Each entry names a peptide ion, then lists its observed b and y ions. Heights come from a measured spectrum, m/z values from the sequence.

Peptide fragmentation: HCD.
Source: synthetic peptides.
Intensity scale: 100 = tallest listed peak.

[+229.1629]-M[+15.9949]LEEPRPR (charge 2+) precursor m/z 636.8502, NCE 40
175.119   32.0 (y1) | 263.166   7.0 (y4(2+)) | 272.172   65.0 (y2) | 377.206   13.0 (b1) | 448.751   3.0 (y7(2+)) |
490.290   4.0 (b2) | 525.326   100.0 (y4) | 619.332   15.0 (b3) | 654.368   16.0 (y5) | 748.375   14.0 (b4) |
783.411   11.0 (y6) | 896.495   30.0 (y7)

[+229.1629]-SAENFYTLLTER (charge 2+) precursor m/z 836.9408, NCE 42
175.119   100.0 (y1) | 304.162   14.0 (y2) | 317.202   50.0 (b1) | 388.239   28.0 (b2) | 405.209   13.0 (y3) |
517.282   34.0 (b3) | 518.293   13.0 (y4) | 631.325   58.0 (b4) | 732.425   6.0 (y6) | 778.393   46.0 (b5) |
895.488   7.0 (y7) | 941.457   16.0 (b6) | 1042.504   17.0 (b7) | 1155.588   3.0 (b8) | 1156.600   9.0 (y9) |
1268.672   1.0 (b9) | 1285.642   2.0 (y10) | 1356.679   4.0 (y11)

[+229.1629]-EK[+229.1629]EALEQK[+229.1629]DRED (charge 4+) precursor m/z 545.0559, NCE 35
134.045   5.0 (y1) | 263.087   2.0 (y2) | 358.739   8.0 (b2(2+)) | 359.213   6.0 (b1) | 419.188   54.0 (y3) |
423.260   26.0 (b3(2+)) | 446.240   3.0 (y5(2+)) | 458.779   32.0 (b4(2+)) | 510.270   27.0 (y6(2+)) | 515.321   33.0 (b5(2+)) |
534.215   3.0 (y4) | 548.669   32.0 (b8(3+)) | 574.791   4.0 (y7(2+)) | 579.842   40.0 (b6(2+)) | 587.012   100.0 (b9(3+)) |
607.004   11.0 (y11(3+)) | 631.333   5.0 (y8(2+)) | 643.871   4.0 (b7(2+)) | 666.852   13.0 (y9(2+)) | 731.373   4.0 (y10(2+))

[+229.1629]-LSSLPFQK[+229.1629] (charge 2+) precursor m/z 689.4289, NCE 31
343.254   25.0 (b1) | 376.276   23.0 (y1) | 430.286   15.0 (b2) | 504.334   11.0 (y2) | 517.318   29.0 (b3) |
630.402   61.0 (b4) | 651.403   4.0 (y3) | 748.456   100.0 (y4) | 861.540   14.0 (y5) | 874.524   4.0 (b6) |
948.572   17.0 (y6) | 1002.582   11.0 (b7) | 1035.604   34.0 (y7)

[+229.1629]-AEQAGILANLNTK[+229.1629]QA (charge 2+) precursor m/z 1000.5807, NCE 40
301.207   71.0 (b1) | 430.250   94.0 (b2) | 558.308   74.0 (b3) | 575.371   29.0 (y3) | 601.359   19.0 (y9(2+)) |
629.346   46.0 (b4) | 676.419   25.0 (y4) | 686.367   100.0 (b5) | 790.462   20.0 (y5) | 799.451   70.0 (b6) |
892.028   5.0 (b13(2+)) | 903.546   10.0 (y6) | 912.535   46.0 (b7) | 983.572   22.0 (b8) | 1017.589   10.0 (y7) |
1088.626   12.0 (y8) | 1097.615   18.0 (b9) | 1201.710   9.0 (y9) | 1210.699   5.0 (b10) | 1324.742   5.0 (b11) |
1371.816   4.0 (y11)

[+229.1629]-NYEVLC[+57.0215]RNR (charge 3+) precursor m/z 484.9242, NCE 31
175.119   95.0 (y1) | 289.162   10.0 (y2) | 303.150   4.0 (y4(2+)) | 344.213   18.0 (b1) | 359.693   3.0 (y5(2+)) |
409.227   83.0 (y6(2+)) | 507.276   51.0 (b2) | 555.280   12.0 (y8(2+)) | 582.805   13.0 (b7(2+)) | 605.294   9.0 (y4) |
636.319   100.0 (b3) | 639.827   23.0 (b8(2+)) | 718.378   14.0 (y5) | 735.387   49.0 (b4) | 848.472   9.0 (b5)

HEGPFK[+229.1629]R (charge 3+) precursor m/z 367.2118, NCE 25
175.119   15.0 (y1) | 266.692   1.0 (y2(2+)) | 267.109   18.0 (b2) | 324.130   4.0 (b3) | 388.753   5.0 (y4(2+)) |
417.263   79.0 (y5(2+)) | 463.258   7.0 (b6(2+)) | 481.785   100.0 (y6(2+))

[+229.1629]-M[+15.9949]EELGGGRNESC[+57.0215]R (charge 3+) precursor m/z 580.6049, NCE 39
175.119   31.0 (y1) | 335.150   6.0 (y2) | 377.206   5.0 (b1) | 411.188   2.0 (y6(2+)) | 422.182   31.0 (y3) |
439.698   3.0 (y7(2+)) | 468.209   3.0 (y8(2+)) | 496.720   7.0 (y9(2+)) | 538.274   4.0 (b8(2+)) | 551.224   11.0 (y4) |
553.262   100.0 (y10(2+)) | 595.295   1.0 (b9(2+)) | 617.783   19.0 (y11(2+)) | 635.291   18.0 (b3) | 659.817   4.0 (b10(2+)) |
665.267   19.0 (y5) | 682.305   26.0 (y12(2+)) | 703.333   3.0 (b11(2+)) | 748.375   3.0 (b4) | 783.348   3.0 (b12(2+))

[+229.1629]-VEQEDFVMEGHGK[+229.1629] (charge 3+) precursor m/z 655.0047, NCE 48
285.682   15.0 (y3(2+)) | 314.192   2.0 (y4(2+)) | 329.239   43.0 (b1) | 376.276   18.0 (y1) | 433.297   89.0 (y2) |
458.281   52.0 (b2) | 570.356   11.0 (y3) | 586.340   29.0 (b3) | 627.378   12.0 (y4) | 715.382   15.0 (b4) |
756.420   4.0 (y5) | 830.409   100.0 (b5) | 887.461   3.0 (y6) | 977.478   11.0 (b6) | 1076.546   2.0 (b7)

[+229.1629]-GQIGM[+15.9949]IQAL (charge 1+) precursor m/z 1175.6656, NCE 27
287.192   9.0 (b1) | 331.198   3.0 (y3) | 415.250   52.0 (b2) | 444.282   2.0 (y4) | 528.334   100.0 (b3) |
585.356   35.0 (b4) | 732.391   67.0 (b5) | 761.423   6.0 (y7) | 845.475   90.0 (b6) | 889.481   5.0 (y8) |
973.534   94.0 (b7) | 1044.571   91.0 (b8)

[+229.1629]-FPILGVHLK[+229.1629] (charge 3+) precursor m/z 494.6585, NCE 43
313.713   51.0 (y3(2+)) | 363.247   1.0 (y4(2+)) | 376.276   99.0 (y1) | 377.239   100.0 (b1) | 391.758   2.0 (y5(2+)) |
448.300   2.0 (y6(2+)) | 474.291   17.0 (b2) | 489.360   85.0 (y2) | 497.308   1.0 (b7(2+)) | 553.368   1.0 (y8(2+)) |
587.375   38.0 (b3) | 626.419   18.0 (y3) | 700.460   14.0 (b4) | 725.487   1.0 (y4) | 757.481   40.0 (b5) |
782.509   5.0 (y5) | 856.549   8.0 (b6) | 895.593   2.0 (y6)

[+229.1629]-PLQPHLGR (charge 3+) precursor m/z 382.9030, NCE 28
175.119   17.0 (y1) | 232.140   22.0 (y2) | 241.645   23.0 (y4(2+)) | 290.172   65.0 (y5(2+)) | 327.223   8.0 (b1) |
345.224   72.0 (y3) | 401.742   14.0 (b5(2+)) | 440.307   100.0 (b2) | 482.283   47.0 (y4) | 486.795   3.0 (b7(2+)) |
568.366   65.0 (b3) | 579.336   93.0 (y5) | 707.395   2.0 (y6) | 820.479   1.0 (y7)

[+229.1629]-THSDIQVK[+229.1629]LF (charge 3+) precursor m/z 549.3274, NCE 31
166.086   4.0 (y1) | 234.642   5.0 (b2(2+)) | 278.158   6.0 (b3(2+)) | 279.170   4.0 (y2) | 331.218   2.0 (b1) |
335.672   100.0 (b4(2+)) | 392.214   26.0 (b5(2+)) | 456.243   69.0 (b6(2+)) | 468.277   12.0 (b2) | 505.777   8.0 (b7(2+)) |
555.309   5.0 (b3) | 636.428   56.0 (y3) | 670.336   55.0 (b4) | 684.406   15.0 (b8(2+)) | 735.497   45.0 (y4) |
740.948   1.0 (b9(2+)) | 783.420   33.0 (b5) | 863.555   23.0 (y5) | 911.478   10.0 (b6) | 976.639   4.0 (y6) |
1091.666   1.0 (y7)